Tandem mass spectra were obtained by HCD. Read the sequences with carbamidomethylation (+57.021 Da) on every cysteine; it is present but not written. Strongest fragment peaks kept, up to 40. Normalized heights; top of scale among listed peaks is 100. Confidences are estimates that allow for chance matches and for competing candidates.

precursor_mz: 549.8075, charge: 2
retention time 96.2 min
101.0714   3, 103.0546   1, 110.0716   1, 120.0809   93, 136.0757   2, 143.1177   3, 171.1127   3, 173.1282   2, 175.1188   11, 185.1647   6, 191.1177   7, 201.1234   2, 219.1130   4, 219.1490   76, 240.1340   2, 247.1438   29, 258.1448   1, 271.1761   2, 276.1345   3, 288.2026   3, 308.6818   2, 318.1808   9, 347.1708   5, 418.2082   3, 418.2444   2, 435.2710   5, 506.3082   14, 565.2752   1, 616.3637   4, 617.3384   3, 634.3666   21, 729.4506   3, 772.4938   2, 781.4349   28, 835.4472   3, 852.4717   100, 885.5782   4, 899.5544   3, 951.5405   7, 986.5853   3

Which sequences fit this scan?
FVAFQAFLR
Confidence: firm
Not ruled out: -

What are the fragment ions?
175.12: y1
288.20: y2
435.27: y3
506.31: y4
634.37: y5
781.43: y6
852.47: y7
951.54: y8
247.14: b2
318.18: b3
271.18: y2-NH3
418.24: y3-NH3
617.34: y5-NH3
835.45: y7-NH3
219.15: a2
143.12: internal-VA-CO
171.11: internal-VA
191.12: internal-AF-CO
219.11: internal-AF
276.13: internal-FQ
347.17: internal-AFQ
418.21: internal-AFQA
101.07: imm. Q
120.08: imm. F

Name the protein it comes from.
Pancreatic adenocarcinoma up-regulated factor (ZG16B, Q96DA0), residues 87 to 95.

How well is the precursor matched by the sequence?
The theoretical value, m/z 549.8084, yields a relative error of -1.6 ppm.

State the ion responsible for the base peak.
m/z 852.4717 = y7; the last 7 residues (AFQAFLR), charge 1+.